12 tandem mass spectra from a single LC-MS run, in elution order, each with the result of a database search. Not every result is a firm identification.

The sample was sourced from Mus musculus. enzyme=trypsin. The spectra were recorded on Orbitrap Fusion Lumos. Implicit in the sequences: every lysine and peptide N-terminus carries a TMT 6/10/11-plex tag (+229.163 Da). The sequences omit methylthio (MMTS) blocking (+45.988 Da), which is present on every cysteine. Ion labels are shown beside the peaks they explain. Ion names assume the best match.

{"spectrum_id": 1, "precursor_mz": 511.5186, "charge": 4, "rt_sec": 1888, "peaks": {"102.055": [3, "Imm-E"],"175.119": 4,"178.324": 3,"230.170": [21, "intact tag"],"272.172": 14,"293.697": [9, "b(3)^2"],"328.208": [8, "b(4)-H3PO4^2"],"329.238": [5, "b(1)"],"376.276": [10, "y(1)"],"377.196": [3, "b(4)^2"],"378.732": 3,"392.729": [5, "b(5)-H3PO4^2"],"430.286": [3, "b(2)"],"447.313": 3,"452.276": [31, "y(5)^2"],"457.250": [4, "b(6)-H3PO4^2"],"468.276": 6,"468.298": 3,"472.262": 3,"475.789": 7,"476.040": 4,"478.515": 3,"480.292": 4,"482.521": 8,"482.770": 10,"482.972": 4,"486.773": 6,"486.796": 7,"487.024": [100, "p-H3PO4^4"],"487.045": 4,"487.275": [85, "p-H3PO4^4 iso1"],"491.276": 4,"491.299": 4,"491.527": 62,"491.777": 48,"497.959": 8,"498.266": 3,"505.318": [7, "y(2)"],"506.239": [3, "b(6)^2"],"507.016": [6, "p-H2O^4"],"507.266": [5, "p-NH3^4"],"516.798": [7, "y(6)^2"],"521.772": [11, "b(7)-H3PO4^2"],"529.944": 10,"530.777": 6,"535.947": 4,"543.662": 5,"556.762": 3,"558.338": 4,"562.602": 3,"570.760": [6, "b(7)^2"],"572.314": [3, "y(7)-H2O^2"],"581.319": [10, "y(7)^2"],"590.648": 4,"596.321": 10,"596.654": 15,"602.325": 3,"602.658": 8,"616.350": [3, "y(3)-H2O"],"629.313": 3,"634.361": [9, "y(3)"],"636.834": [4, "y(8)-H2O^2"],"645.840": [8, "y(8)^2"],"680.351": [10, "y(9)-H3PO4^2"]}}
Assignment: VTRS[Phospho]Q[Deamidated]EELREEK
Probability: 0.90
Precursor error: +0.1 ppm

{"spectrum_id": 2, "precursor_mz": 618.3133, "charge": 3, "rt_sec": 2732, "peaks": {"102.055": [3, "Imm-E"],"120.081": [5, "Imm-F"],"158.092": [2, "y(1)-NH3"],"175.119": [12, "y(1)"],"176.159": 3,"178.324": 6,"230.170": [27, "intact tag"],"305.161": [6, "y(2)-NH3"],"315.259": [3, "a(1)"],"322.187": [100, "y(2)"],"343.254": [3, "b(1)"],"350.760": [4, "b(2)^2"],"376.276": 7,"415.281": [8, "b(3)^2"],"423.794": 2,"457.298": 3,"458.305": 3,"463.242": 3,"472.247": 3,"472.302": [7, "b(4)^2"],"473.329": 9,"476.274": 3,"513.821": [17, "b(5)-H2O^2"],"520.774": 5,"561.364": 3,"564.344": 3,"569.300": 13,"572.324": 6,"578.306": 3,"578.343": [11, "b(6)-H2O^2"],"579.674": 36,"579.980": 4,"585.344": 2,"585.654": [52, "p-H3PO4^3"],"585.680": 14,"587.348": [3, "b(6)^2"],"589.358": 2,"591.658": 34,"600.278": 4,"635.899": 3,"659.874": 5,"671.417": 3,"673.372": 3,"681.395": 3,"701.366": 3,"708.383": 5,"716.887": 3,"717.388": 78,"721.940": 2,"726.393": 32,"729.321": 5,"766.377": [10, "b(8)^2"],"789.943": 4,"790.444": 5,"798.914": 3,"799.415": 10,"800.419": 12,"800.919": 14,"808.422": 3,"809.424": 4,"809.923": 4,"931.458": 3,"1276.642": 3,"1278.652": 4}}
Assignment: LKENTEY[Phospho]N[Deamidated]FR
Probability: 0.70

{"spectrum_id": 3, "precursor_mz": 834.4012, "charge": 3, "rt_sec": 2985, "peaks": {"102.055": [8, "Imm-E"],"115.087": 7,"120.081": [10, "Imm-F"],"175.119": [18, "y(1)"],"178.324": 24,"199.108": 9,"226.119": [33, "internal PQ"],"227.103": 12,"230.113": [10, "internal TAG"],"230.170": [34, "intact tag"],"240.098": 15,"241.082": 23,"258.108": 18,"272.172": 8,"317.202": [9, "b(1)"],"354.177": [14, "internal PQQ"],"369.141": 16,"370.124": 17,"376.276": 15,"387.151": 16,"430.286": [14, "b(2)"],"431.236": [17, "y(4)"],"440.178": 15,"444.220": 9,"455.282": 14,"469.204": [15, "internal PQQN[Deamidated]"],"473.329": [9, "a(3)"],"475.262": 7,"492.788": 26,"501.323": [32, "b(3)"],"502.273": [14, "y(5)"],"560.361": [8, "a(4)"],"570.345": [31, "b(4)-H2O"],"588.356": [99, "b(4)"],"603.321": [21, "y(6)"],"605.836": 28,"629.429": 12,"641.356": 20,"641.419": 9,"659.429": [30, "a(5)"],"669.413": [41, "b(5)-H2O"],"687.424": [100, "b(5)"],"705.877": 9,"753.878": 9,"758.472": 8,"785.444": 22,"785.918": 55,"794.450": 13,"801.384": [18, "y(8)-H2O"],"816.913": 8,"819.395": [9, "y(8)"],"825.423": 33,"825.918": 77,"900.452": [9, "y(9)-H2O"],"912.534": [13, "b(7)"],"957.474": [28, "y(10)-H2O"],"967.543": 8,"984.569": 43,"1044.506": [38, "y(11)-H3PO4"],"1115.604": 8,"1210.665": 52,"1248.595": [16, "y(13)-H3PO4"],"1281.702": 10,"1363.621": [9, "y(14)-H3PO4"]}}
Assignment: SLASVPQQN[Deamidated]GFS[Phospho]GVSETAGAQR
Probability: 0.55
Other candidates: SLASVPQQNGFSGVS[Phospho]ETAGAQR isolated at M+1 (confidence 0.30)

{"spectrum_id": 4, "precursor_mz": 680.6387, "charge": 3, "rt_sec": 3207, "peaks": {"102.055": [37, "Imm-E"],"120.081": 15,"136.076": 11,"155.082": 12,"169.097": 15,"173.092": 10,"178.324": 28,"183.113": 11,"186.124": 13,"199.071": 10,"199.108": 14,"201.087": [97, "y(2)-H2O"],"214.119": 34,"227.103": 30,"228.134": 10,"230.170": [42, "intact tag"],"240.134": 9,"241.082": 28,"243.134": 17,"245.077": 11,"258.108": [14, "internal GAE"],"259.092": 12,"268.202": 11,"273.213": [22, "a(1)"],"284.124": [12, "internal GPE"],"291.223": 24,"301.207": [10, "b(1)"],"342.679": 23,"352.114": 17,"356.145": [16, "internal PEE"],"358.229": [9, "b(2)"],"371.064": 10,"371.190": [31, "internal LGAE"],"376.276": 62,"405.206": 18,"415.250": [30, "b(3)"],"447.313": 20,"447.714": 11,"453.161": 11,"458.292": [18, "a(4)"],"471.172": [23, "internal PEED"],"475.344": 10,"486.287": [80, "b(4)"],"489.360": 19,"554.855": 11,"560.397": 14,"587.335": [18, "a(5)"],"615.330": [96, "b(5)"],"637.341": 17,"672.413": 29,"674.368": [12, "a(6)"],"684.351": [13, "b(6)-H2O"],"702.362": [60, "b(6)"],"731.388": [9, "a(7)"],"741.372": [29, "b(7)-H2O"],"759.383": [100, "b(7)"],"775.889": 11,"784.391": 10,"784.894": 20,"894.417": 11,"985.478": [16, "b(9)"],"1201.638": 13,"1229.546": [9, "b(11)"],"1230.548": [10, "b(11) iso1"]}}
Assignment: AGGAESGPEEDALS[Phospho]LGAEA
Probability: 0.99
Precursor error: +0.4 ppm
Cleavage: one end was not made by the enzyme

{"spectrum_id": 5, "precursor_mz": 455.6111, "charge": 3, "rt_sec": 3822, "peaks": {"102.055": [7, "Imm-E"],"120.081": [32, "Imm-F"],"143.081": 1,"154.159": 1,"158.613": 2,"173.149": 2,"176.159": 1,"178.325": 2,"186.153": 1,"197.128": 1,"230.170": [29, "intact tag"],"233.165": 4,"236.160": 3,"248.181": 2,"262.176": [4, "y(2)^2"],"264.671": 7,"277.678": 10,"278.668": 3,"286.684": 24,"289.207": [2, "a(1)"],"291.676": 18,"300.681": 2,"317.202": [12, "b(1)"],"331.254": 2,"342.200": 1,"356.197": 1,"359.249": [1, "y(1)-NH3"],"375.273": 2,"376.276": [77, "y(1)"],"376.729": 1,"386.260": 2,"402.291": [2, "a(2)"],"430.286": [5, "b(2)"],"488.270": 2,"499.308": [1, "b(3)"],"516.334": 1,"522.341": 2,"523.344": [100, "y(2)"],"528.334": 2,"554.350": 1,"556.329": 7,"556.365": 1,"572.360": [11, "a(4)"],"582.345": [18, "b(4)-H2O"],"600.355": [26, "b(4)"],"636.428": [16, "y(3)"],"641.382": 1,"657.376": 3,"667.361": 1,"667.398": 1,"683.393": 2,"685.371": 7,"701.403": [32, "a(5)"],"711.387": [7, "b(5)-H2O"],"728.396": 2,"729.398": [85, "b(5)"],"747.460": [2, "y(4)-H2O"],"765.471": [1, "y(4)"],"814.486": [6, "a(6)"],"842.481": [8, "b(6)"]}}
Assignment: SLS[Dehydrated]TELFK
Probability: 0.40
Other candidates: SLS[Dehydrated]TEIFK (confidence 0.40); SLST[Dehydrated]ELFK (confidence 0.10)

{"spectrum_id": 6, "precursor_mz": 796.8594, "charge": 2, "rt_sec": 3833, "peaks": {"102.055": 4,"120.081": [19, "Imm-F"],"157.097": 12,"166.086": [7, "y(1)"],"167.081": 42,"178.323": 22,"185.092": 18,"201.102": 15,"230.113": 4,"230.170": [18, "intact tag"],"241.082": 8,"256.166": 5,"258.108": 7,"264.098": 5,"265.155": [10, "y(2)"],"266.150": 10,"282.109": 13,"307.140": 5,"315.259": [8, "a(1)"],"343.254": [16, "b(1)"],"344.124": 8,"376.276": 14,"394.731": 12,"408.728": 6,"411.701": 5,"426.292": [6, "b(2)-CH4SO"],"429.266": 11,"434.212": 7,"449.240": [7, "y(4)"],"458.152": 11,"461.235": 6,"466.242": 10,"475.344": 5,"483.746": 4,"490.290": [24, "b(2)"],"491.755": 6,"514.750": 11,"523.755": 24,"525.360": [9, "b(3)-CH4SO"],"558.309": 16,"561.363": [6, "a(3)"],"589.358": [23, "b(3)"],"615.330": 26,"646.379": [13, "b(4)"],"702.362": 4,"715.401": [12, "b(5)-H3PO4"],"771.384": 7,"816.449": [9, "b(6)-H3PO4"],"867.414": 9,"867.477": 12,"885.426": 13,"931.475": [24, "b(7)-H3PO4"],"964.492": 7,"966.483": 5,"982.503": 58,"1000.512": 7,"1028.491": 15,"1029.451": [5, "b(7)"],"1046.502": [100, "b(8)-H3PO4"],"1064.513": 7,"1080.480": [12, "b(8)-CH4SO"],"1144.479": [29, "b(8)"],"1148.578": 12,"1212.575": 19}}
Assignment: IM[Oxidation]VGS[Phospho]TDDPSVF
Probability: 0.80
Other candidates: IM[Oxidation]VGST[Phospho]DDPSVF (confidence 0.15)
These differ only in where the modification sits.

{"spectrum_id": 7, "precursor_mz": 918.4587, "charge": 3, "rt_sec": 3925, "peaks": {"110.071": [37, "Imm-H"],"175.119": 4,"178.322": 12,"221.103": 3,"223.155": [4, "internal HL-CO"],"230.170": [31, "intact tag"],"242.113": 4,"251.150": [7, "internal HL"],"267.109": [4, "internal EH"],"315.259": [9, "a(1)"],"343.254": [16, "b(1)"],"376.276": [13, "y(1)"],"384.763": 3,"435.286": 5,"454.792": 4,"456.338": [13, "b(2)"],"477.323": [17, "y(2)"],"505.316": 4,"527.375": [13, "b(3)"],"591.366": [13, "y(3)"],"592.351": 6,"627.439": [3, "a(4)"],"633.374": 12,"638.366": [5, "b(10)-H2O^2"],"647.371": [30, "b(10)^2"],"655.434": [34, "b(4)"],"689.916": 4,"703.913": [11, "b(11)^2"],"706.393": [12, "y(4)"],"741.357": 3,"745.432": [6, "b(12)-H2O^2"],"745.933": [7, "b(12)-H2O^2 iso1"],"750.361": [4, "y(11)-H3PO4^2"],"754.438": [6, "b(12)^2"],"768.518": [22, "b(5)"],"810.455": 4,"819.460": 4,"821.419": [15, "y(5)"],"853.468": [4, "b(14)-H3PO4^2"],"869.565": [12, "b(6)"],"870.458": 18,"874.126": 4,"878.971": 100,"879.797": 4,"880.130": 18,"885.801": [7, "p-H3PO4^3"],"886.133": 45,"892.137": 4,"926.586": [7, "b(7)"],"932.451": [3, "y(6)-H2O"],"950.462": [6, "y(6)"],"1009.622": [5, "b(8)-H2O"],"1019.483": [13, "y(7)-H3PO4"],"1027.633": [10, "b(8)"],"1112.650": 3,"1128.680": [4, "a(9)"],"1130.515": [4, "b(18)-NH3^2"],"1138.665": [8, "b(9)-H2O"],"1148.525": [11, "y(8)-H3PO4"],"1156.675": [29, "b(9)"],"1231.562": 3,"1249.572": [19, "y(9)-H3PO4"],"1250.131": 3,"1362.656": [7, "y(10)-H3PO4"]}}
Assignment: ILAQITGTEHLTES[Phospho]EN[Deamidated]DNTK
Probability: 0.90
Precursor error: -1.1 ppm

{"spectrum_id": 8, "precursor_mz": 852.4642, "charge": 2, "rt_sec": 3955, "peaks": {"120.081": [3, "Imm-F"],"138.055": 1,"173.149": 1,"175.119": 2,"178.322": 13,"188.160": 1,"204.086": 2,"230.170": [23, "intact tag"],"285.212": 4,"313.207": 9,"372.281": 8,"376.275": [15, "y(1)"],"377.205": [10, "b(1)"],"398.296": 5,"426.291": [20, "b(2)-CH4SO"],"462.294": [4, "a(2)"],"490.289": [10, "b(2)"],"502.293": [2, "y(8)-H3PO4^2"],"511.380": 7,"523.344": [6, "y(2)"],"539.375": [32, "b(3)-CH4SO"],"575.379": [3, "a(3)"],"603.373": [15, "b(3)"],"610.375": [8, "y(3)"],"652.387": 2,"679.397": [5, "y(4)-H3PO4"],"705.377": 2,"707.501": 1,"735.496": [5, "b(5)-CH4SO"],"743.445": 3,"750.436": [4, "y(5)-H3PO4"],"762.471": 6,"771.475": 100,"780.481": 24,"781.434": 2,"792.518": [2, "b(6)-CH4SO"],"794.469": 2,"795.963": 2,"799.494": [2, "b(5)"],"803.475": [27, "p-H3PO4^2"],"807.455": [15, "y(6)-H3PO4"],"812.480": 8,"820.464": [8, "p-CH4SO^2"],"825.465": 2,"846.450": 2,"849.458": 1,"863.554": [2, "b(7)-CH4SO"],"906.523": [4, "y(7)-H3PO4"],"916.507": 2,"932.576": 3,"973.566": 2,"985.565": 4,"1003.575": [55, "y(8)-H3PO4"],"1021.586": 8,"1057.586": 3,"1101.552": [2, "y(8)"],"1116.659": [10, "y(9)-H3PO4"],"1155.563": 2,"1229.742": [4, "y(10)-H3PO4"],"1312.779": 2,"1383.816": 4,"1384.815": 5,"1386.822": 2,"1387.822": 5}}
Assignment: M[Oxidation]ILPVGAS[Phospho]SFK
Probability: 0.98
Precursor error: +0.2 ppm
Cleavage: one end was not made by the enzyme

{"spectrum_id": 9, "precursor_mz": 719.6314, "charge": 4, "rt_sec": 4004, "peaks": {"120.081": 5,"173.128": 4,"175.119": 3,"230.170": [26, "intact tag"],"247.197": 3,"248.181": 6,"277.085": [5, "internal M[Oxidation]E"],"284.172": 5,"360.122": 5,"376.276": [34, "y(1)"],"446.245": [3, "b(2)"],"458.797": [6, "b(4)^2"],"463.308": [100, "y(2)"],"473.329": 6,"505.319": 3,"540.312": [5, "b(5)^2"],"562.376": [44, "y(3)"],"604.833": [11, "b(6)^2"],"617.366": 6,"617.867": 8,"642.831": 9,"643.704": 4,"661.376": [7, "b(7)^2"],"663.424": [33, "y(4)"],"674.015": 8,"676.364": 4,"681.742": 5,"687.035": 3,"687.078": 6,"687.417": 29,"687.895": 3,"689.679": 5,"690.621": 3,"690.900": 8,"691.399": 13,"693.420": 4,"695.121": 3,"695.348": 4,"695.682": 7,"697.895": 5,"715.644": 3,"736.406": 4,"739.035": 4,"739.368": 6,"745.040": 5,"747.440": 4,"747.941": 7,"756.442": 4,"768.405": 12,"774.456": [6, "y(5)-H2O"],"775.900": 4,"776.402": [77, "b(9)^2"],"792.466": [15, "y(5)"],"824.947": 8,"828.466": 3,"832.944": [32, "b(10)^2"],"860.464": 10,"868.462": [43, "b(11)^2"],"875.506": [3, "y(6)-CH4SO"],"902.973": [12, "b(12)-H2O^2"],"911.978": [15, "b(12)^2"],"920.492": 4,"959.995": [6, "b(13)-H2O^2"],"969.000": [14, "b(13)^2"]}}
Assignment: SELKM[Dioxidation]EIDDLASNM[Oxidation]ETVSK
Probability: 0.90
Precursor error: +5.4 ppm

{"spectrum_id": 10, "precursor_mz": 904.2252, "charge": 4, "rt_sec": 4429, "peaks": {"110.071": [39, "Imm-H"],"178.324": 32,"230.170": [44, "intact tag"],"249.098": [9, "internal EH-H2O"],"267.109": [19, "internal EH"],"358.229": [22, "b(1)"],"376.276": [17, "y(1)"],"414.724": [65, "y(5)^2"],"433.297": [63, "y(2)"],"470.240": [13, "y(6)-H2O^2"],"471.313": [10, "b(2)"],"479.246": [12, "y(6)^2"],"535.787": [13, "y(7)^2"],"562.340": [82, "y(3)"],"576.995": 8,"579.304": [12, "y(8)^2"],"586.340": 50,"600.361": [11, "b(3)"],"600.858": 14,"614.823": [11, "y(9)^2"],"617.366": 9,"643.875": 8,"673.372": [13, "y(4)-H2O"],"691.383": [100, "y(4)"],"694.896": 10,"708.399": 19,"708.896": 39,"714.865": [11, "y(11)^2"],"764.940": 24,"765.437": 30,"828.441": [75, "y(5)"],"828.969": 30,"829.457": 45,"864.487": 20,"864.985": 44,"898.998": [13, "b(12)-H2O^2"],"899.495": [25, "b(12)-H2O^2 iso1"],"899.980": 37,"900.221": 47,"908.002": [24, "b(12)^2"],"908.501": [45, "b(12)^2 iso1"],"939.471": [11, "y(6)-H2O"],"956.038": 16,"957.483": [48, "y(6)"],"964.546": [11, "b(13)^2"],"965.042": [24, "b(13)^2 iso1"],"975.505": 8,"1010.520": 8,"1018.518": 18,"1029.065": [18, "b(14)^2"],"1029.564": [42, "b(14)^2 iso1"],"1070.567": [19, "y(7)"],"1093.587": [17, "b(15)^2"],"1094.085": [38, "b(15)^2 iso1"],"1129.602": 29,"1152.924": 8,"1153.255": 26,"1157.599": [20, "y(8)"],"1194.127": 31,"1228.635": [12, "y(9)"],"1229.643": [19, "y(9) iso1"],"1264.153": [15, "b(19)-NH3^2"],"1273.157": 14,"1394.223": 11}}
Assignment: QIEQEKSELQ[Deamidated]AALEEAEASLEHEEGK
Probability: 0.50
Other candidates: QIEQ[Deamidated]EKSELQAALEEAEASLEHEEGK (confidence 0.40)
These differ only in where the modification sits.

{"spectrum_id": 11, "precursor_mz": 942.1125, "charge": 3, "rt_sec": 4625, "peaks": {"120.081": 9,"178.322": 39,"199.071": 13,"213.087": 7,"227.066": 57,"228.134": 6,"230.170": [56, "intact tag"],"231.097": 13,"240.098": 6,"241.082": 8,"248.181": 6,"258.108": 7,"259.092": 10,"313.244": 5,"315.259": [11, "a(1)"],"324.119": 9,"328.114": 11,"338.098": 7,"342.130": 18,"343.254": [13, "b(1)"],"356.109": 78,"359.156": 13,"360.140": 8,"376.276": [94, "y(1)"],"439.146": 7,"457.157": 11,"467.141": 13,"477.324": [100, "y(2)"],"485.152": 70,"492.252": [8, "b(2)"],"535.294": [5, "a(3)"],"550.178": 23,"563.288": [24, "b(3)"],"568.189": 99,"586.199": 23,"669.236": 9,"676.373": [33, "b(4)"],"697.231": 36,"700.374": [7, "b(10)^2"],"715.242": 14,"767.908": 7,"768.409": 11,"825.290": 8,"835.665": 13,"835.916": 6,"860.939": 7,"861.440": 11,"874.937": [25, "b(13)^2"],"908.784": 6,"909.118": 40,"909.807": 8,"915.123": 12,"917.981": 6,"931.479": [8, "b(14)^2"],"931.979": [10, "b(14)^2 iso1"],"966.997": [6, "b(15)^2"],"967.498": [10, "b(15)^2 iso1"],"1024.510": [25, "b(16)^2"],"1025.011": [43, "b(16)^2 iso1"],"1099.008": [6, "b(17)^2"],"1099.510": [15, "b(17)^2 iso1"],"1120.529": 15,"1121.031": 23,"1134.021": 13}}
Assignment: LCAIPNLRENYGELADCCTK isolated at M+2
Probability: 0.99

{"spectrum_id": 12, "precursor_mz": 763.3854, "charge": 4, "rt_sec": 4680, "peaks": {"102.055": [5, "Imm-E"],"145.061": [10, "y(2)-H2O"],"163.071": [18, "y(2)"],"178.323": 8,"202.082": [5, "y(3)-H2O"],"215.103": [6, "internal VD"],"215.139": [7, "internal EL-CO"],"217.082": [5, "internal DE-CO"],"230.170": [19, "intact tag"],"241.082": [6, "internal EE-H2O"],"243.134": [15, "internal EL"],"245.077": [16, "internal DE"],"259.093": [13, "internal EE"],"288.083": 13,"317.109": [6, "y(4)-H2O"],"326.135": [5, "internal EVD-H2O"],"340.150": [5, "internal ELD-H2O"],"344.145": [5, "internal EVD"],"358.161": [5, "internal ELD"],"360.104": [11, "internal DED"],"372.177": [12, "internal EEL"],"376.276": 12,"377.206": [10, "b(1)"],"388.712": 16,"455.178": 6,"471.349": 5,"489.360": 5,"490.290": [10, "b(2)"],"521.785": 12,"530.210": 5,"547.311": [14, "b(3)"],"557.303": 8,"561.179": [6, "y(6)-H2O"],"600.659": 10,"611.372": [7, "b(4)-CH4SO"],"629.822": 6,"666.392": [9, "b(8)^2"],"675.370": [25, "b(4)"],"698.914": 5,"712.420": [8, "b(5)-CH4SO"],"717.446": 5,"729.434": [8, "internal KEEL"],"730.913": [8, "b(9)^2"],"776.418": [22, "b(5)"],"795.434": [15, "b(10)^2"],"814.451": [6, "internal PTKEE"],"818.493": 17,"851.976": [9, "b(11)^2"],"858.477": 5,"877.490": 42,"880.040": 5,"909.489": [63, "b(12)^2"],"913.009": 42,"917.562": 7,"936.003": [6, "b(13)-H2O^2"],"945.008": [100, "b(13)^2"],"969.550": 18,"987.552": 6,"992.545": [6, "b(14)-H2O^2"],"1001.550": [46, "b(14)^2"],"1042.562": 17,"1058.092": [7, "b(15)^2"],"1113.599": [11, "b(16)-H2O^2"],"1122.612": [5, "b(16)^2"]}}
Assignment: M[Oxidation]LGQTPTKEELDAIIEEVDEDGSG
Probability: 0.99
Precursor error: +2.3 ppm
Cleavage: one end was not made by the enzyme